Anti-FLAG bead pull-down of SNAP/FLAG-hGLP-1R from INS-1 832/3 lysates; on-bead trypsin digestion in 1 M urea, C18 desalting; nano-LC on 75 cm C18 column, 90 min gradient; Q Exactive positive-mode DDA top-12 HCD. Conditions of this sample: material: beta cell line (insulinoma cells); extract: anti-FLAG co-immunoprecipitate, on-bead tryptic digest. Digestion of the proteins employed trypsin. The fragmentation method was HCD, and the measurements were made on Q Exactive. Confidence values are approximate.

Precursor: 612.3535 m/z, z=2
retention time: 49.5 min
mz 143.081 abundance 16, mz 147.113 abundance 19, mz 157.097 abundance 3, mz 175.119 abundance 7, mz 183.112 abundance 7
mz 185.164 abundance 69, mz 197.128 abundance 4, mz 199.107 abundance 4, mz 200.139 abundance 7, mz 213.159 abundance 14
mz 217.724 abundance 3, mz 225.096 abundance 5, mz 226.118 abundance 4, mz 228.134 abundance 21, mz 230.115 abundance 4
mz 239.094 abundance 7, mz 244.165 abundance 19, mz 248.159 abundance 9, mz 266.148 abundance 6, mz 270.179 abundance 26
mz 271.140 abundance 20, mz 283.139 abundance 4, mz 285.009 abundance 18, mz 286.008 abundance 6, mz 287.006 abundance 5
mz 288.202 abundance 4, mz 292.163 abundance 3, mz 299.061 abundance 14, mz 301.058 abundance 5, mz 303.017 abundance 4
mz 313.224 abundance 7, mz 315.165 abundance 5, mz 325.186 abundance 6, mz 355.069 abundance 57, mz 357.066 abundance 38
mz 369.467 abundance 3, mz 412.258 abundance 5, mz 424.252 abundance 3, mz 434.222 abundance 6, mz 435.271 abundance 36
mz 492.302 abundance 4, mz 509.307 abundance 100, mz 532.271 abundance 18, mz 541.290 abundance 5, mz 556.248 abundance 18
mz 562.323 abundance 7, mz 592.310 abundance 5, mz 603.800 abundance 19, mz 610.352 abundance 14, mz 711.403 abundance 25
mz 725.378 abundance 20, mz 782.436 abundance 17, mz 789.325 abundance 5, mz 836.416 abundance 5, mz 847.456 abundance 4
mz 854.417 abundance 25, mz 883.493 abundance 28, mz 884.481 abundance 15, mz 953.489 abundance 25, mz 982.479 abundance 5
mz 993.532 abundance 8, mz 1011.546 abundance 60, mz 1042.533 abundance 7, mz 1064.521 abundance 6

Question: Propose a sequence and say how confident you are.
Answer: LVGATATTPPAPK 99%

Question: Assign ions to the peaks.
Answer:
- 147.113: y1
- 157.097: int VG
- 185.164: a2
- 199.107: int TP
- 213.159: b2
- 228.134: int VGA
- 230.115: int GAT
- 244.165: y2
- 266.148: int PPA
- 270.179: b3
- 412.258: y4
- 424.252: b5-H2O
- 509.307: y5
- 610.352: y6
- 711.403: y7
- 782.436: y8
- 883.493: y9
- 993.532: y11-H2O
- 1011.546: y11

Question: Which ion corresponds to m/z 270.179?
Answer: m/z 270.179, ion b3, the first 3 residues (LVG), charge 1+.

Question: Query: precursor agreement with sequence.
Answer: Using the theoretical m/z of 612.3533, one obtains an error of +0.3 ppm.